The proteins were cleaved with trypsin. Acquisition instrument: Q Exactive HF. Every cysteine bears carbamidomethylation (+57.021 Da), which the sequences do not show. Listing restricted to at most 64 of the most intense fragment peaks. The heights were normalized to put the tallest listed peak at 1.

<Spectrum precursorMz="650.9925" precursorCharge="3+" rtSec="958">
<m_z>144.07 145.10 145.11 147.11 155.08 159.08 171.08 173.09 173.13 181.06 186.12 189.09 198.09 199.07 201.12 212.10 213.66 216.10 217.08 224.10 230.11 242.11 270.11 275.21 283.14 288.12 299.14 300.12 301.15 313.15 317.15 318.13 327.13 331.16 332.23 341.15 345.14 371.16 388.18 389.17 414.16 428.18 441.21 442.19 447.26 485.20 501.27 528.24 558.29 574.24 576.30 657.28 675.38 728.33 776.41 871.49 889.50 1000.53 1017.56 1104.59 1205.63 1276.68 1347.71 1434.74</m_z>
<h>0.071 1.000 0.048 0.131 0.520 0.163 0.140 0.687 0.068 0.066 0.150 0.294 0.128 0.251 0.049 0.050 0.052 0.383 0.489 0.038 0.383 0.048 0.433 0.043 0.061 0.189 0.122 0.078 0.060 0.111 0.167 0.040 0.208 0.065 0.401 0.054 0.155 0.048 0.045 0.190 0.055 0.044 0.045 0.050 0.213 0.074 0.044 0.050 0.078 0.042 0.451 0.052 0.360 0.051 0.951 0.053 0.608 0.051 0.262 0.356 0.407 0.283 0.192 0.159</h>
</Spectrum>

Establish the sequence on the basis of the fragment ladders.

A precursor at m/z 650.9925 with charge 3+ means a neutral mass of 1949.956 Da.

From the C-terminus, the y series, with water plus one proton (19.018) as its origin:
y1 147.11: +128.09 = K
y2 275.21: +128.10 = K
y3 332.23: +57.02 = G
y4 447.26: +115.03 = D
y5 576.30: +129.04 = E
y7 776.41: +200.11 = a gap that fits L/I + S, or T + V (order open)
y8 889.50: +113.09 = L/I
y9 1017.56: +128.06 = Q
y10 1104.59: +87.03 = S
y11 1205.63: +101.04 = T
y12 1276.68: +71.05 = A
y13 1347.71: +71.03 = A
y14 1434.74: +87.03 = S
Intact peptide (MH+) less the final y ion: 516.22 = an unassigned stretch

Stepping through the b ions from the N-terminus, beginning from a proton (1.007):
b2 173.09: +172.08 = a gap that fits A + T (order open)
b3 288.12: +115.03 = D
b4 389.17: +101.05 = T

Joining the ladders at b 389.17 and y 1434.74: 128.06 = Q

Putting the steps together: <gap 172.08>DTQSAATSQL<gap 200.11>EDGKK. This is not a full sequence. L stands for leucine or isoleucine, which have the same mass.

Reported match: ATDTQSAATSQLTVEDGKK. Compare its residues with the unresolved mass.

172.08: AT, 172.085 by calculation
200.11: TV, 200.116 by calculation
Calculated mass 1949.954 Da; observed 1949.956 Da.

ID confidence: almost certain
What each peak is: 147.11 y1 | 275.21 y2 | 332.23 y3 | 447.26 y4 | 576.30 y5 | 776.41 y7 | 889.50 y8 | 1017.56 y9 | 1104.59 y10 | 1205.63 y11 | 1276.68 y12 | 1347.71 y13 | 1434.74 y14 | 173.09 b2 | 288.12 b3 | 389.17 b4 | 558.29 y5-H2O | 871.49 y8-H2O | 1000.53 y9-NH3 | 155.08 b2-H2O | 270.11 b3-H2O | 371.16 b4-H2O | 728.33 b8-H2O | 145.10 a2 | 159.08 SA internal | 171.08 TS-H2O internal | 173.13 TV-CO internal | 186.12 GK internal | 189.09 TS internal | 198.09 QS-H2O internal | 199.07 TD-H2O internal | 201.12 TV internal | 212.10 TQ-H2O internal | 216.10 QS internal | 217.08 TD internal | 230.11 TQ internal | 299.14 TQS-H2O internal | 300.12 TDT-H2O internal | 301.15 DGK internal | 317.15 TQS internal | 318.13 TDT internal | 327.13 DTQ-H2O internal | 331.16 SAAT internal | 345.14 DTQ internal | 388.18 TQSA internal